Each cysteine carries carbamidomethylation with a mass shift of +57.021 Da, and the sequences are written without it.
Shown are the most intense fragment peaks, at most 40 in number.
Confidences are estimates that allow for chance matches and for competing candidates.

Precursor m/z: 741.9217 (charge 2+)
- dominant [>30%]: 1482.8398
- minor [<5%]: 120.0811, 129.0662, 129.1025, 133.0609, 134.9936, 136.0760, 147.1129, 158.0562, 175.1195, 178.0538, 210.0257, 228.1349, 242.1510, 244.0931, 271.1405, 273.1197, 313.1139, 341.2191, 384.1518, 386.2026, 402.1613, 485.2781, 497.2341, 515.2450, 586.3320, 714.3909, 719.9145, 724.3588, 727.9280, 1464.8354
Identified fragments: y1+ +K = 147.1129, b2+ +QL = 242.1510, y1-H2O+ = 129.1025, p+ = 1482.8398
Peptide candidates:
* QLTTRHTASGAVIK - 25%
* (+43.01)-NIADVMTKPLPIK - 15%
* anything else - 60%
Neutral mass: 1481.829 Da

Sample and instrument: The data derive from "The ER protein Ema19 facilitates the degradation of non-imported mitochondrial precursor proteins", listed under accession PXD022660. The study covers Chlamydomonas reinhardtii and Saccharomyces cerevisiae. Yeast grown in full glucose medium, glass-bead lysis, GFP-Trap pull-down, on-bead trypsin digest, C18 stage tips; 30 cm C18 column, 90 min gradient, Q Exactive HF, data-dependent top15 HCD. Conditions of this sample: material: cell lysate; medium: full medium with 2% glucose; extract: GFP-Trap co-immunoprecipitation, on-bead tryptic digest. Protease used: trypsin. Instrument of acquisition: Q Exactive HF. Charge deconvolution was applied to those fragments whose charge was readable.